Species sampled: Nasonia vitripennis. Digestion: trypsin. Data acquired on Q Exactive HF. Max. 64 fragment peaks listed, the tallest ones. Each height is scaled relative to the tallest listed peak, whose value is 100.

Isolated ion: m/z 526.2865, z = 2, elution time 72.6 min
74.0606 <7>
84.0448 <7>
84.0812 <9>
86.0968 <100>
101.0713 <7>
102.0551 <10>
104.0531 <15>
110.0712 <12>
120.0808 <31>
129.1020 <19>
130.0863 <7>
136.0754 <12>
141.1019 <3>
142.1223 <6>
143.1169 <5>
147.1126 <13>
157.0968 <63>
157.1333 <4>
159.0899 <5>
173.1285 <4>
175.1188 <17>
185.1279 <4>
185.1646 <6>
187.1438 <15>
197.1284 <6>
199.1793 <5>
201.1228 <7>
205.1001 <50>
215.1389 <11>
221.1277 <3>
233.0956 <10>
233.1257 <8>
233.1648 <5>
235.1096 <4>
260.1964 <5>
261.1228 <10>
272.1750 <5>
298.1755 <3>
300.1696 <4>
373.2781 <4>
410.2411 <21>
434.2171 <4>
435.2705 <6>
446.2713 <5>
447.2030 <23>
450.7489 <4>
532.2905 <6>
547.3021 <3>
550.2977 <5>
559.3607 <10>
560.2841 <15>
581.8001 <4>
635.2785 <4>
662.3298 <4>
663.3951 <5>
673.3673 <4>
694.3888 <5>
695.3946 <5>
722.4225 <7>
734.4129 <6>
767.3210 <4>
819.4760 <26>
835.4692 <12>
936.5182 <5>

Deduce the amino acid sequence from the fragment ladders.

The 2+ precursor ion, m/z 526.2865, has neutral mass 1050.558 Da.

The y ions, taken from the C-terminus, build up from water plus a proton (19.018):
y1 147.1126: +128.0948 = K
y2 260.1964: +113.0838 = L/I
y3 373.2781: +113.0817 = L/I
y4 559.3607: +186.0826 = W
y5 722.4225: +163.0618 = Y
y6 819.4760: +97.0535 = P
What is left from the last y ion to MH+: 232.09 = perhaps M + T (order unknown)

These steps get as far as [232.09]PYWLLK, leaving the gaps open. L is written for L/I.

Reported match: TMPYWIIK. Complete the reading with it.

- TM: calculated 232.088, observed 232.09
The whole peptide comes to 1050.557 Da, against 1050.558 measured.

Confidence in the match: 99%
Annotated peaks: 147.1126 is y1 +K, 260.1964 is y2 +I, 373.2781 is y3 +I, 559.3607 is y4 +W, 722.4225 is y5 +Y, 819.4760 is y6 +P, 410.2411 is y6²⁺, 233.0956 is b2 +TM, 129.1020 is y1-H2O, 130.0863 is y1-NH3, 74.0606 is a1, 205.1001 is a2, 233.1257 is PY-CO internal, 261.1228 is PY internal, 272.1750 is WI-CO internal, 300.1696 is WI internal, 447.2030 is PYW internal, 560.2841 is PYWI internal, 673.3673 is PYWII internal, 84.0812 is immonium K-NH3, 86.0968 is immonium L/I, 104.0531 is immonium M, 136.0754 is immonium Y, 159.0899 is immonium W